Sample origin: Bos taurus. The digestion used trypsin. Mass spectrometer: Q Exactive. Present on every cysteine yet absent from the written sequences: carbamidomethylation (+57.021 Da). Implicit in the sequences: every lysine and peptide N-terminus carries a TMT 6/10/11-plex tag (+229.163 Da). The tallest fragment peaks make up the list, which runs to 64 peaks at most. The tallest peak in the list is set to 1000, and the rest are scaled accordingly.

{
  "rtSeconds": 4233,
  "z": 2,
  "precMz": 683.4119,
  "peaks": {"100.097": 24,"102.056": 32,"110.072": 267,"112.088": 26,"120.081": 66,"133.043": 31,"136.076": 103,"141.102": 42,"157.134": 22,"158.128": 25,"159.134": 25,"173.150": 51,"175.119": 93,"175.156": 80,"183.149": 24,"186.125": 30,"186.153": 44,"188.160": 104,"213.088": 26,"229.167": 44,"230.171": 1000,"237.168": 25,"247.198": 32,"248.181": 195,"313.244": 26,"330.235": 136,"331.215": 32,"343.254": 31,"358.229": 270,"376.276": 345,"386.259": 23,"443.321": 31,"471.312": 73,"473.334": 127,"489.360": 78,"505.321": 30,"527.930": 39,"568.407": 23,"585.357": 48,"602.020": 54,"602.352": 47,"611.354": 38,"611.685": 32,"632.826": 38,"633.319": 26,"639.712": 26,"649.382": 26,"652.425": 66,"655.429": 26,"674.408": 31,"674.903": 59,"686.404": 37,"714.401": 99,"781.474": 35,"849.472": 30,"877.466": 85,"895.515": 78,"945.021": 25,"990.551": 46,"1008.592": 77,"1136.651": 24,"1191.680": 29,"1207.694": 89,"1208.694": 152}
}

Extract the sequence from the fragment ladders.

Neutral precursor mass: 1364.809 Da, from m/z 683.4119 at charge 2+.

Beginning at water plus a proton (19.018), read the y ions from the C-terminus:
y1 376.276: +357.258 = K(+229.16)
y2 489.360: +113.084 = L/I
y3 652.425: +163.065 = Y
y4 781.474: +129.049 = E
y5 895.515: +114.041 = N
y6 1008.592: +113.077 = L/I
Gap between the last y ion and the whole peptide (MH+): 357.22 = Q with the terminal +229.16

The b series is read from the N-terminus and starts from a proton (1.007):
b1 358.229: +357.222 = Q with the terminal +229.16
b2 471.312: +113.083 = L/I
b3 585.357: +114.045 = N
b4 714.401: +129.044 = E
b5 877.466: +163.065 = Y
b6 990.551: +113.085 = L/I
From the final b ion to the full peptide (MH+, water subtracted): 357.25 = K(+229.16)

The match is QINEYIK (calculated mass 1364.807 Da). These steps cannot tell L from I.

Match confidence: 0.99
Peak labels: 376.276 (y1), 489.360 (y2), 652.425 (y3), 781.474 (y4), 895.515 (y5), 1008.592 (y6), 358.229 (b1), 471.312 (b2), 585.357 (b3), 714.401 (b4), 877.466 (b5), 990.551 (b6), 330.235 (a1), 443.321 (a2), 686.404 (a4), 849.472 (a5), 674.408 (parent-H2O 2+), 674.903 (parent-NH3 2+), 102.056 (Imm-E), 136.076 (Imm-Y), 230.171 (cleaved tag)